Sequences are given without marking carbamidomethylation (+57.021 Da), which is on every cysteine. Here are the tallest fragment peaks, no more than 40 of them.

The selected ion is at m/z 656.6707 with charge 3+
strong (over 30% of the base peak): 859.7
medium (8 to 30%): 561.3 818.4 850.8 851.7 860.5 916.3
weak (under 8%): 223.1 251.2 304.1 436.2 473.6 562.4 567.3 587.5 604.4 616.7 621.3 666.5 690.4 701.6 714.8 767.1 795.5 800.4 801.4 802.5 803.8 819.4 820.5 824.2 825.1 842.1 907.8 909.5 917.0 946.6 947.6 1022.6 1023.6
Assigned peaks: 251.2 is b2, 436.2 is b4, 561.3 is y5, 562.4 is y5 isotope, 567.3 is b5, 587.5 is y10^2+, 666.5 is b6, 690.4 is y6, 701.6 is y12^2+, 767.1 is y13^2+, 795.5 is b7, 800.4 is y7-H2O, 801.4 is y7-NH3, 802.5 is y7-NH3 isotope, 818.4 is y7, 819.4 is y7 isotope, 824.2 is y14^2+, 850.8 is y15-H2O^2+ or y15-NH3^2+, 859.7 is y15^2+, 909.5 is b8, 916.3 is y16^2+, 946.6 is y8, 947.6 is y8 isotope, 1022.6 is b9, 1023.6 is b9 isotope
Ranking:
1. HIANMVENLKQEAQNTK (99%)
Modified residues: none | Theoretical neutral mass: 1966.9895 Da | Precursor error: +0.4 ppm | Bonds covered: 12 of 16 | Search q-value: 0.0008 | Precursor neutral mass: 1966.990 Da

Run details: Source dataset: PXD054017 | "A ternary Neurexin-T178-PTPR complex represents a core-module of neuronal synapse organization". Species listed for the study: Mus musculus and Rattus norvegicus. Conditions of this sample: material: brain membrane fraction; treatment: affinity purification with anti-NLGN3; method: Orbitrap Elite, CID top10. The proteins had been digested by trypsin. How were the ions fragmented? By CID. Low-resolution MS/MS; allow 0.5 m/z on fragment masses.